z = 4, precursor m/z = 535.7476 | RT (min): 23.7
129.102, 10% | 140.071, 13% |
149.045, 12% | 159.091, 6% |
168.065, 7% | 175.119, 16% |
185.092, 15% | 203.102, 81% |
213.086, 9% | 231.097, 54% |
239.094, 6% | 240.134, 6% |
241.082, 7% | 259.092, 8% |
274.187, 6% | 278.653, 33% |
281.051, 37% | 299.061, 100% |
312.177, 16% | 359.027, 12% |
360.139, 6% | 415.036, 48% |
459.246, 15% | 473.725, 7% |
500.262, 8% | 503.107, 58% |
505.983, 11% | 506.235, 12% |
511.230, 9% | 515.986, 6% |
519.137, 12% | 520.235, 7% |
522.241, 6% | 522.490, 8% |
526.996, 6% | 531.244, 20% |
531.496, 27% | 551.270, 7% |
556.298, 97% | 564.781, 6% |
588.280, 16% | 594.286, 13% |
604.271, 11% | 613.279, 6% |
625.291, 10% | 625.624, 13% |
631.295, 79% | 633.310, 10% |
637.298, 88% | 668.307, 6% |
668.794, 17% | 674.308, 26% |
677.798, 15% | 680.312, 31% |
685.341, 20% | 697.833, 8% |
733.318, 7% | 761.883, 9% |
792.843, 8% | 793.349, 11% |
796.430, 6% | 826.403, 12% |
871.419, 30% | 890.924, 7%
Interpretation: TEEEEKEHEKWEPFHR
P(correct): 0.99
PTMs: none
Monoisotopic mass: 2138.9657 Da
Mass error: -2.1 ppm
Share of listed intensity explained: 53%
Measured neutral mass: 2138.961 Da
Residues whose order the peaks leave open: none
Ions assigned:
129.102, 10% "unknown" | 140.071, 13% "unknown" |
149.045, 12% "unknown" | 159.091, 6% "imm. W" |
168.065, 7% "unknown" | 175.119, 16% "y1" |
185.092, 15% "unknown" | 203.102, 81% "a2" |
213.086, 9% "b2-H2O" | 231.097, 54% "b2" |
239.094, 6% "unknown" | 240.134, 6% "unknown" |
241.082, 7% "internal EE-H2O" | 259.092, 8% "internal EE" |
274.187, 6% "unknown" | 278.653, 33% "y4²⁺" |
281.051, 37% "unknown" | 299.061, 100% "unknown" |
312.177, 16% "y2" | 359.027, 12% "unknown" |
360.139, 6% "b3" | 415.036, 48% "unknown" |
459.246, 15% "y3" | 473.725, 7% "unknown" |
500.262, 8% "y7²⁺" | 503.107, 58% "unknown" |
505.983, 11% "unknown" | 506.235, 12% "unknown" |
511.230, 9% "internal EPFH" | 515.986, 6% "unknown" |
519.137, 12% "unknown" | 520.235, 7% "unknown" |
522.241, 6% "unknown" | 522.490, 8% "unknown" |
526.996, 6% "unknown" | 531.244, 20% "precursor-H2O⁴⁺" |
531.496, 27% "precursor-NH3⁴⁺" | 551.270, 7% "y12³⁺" |
556.298, 97% "y4" | 564.781, 6% "y8²⁺" |
588.280, 16% "unknown" | 594.286, 13% "y13³⁺" |
604.271, 11% "unknown" | 613.279, 6% "unknown" |
625.291, 10% "unknown" | 625.624, 13% "unknown" |
631.295, 79% "unknown" | 633.310, 10% "y9²⁺" |
637.298, 88% "y14³⁺" | 668.307, 6% "y5-NH3" |
668.794, 17% "unknown" | 674.308, 26% "unknown" |
677.798, 15% "unknown" | 680.312, 31% "y15³⁺" |
685.341, 20% "y5" | 697.833, 8% "y10²⁺" |
733.318, 7% "unknown" | 761.883, 9% "y11²⁺" |
792.843, 8% "b12²⁺" | 793.349, 11% "b12²⁺ 13C" |
796.430, 6% "unknown" | 826.403, 12% "y12²⁺" |
871.419, 30% "y6" | 890.924, 7% "y13²⁺"

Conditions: The enzyme used for digestion was trypsin. Acquired on LTQ Orbitrap Elite with HCD.